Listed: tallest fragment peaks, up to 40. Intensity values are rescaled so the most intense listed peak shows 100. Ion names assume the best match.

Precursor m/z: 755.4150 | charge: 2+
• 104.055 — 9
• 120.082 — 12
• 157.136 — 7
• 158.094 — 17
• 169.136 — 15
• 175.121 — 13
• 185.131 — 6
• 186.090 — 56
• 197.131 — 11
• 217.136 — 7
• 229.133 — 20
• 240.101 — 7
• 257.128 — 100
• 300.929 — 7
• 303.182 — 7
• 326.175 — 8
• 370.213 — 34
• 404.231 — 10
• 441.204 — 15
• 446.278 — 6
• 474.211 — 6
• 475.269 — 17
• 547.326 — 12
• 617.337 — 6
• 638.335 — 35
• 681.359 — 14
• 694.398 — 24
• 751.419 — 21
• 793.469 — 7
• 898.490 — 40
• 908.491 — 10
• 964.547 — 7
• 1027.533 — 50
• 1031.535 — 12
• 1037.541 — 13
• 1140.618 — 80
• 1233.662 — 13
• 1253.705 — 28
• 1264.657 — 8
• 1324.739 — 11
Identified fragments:
175.121 y1
303.182 y3
404.231 y4
475.269 y5
638.335 y6
751.419 y7
898.490 y8
1027.533 y9
1140.618 y10
1253.705 y11
1324.739 y12
186.090 b2
257.128 b3
370.213 b4
240.101 b3-NH3
158.094 a2
229.133 a3
157.136 internal AI-CO
185.131 internal AI
120.082 imm F
Suggested sequence: NAAILEFLYATGAR
Conf.: 99%
Alternative assignments: none
Mods: none; Formula: C69H108N18O20; Matched intensity: 73%; Backbone bonds with an ion: 11 of 13; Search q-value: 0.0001; Order taken from the database: N1-A2, G12-A13

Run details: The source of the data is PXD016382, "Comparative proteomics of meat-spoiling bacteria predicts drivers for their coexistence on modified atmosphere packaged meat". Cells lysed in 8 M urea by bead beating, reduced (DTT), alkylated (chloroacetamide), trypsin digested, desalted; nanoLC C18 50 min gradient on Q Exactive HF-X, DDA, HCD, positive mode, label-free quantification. Digestion enzyme: trypsin. The mass spectrometer used was Q Exactive HF-X, with HCD as the fragmentation method.